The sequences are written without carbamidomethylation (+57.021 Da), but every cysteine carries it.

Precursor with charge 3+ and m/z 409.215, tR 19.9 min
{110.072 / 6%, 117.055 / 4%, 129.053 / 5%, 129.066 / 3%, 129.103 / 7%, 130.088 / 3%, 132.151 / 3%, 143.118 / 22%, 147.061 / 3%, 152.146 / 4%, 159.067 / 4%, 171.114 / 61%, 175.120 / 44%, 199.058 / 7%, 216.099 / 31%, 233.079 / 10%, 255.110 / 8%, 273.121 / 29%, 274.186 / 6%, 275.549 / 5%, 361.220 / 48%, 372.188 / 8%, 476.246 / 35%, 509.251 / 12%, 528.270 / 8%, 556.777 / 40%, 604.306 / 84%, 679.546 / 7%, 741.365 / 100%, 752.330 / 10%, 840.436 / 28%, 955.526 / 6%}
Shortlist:
1. LGSQVHQDSVR | 99%
Formula: C50H84N18O18 | Calculated monoisotopic mass: 1224.6211 Da | Matched intensity: 86% | From protein: Transmembrane protein 44 (TMEM44, Q2T9K0) | Taxon: Homo sapiens | Neutral mass: 1224.623 Da
Peak labels: 175.120 y1, 274.186 y2, 361.220 y3, 476.246 y4, 604.306 y5, 741.365 y6, 840.436 y7, 528.270 y9++, 556.777 y10++, 171.114 b2, 143.118 a2, 216.099 SQ internal, 255.110 GSQ-H2O internal, 273.121 GSQ internal, 372.188 GSQV internal, 110.072 immonium H

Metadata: The sample was obtained from Homo sapiens. Fragmentation = HCD.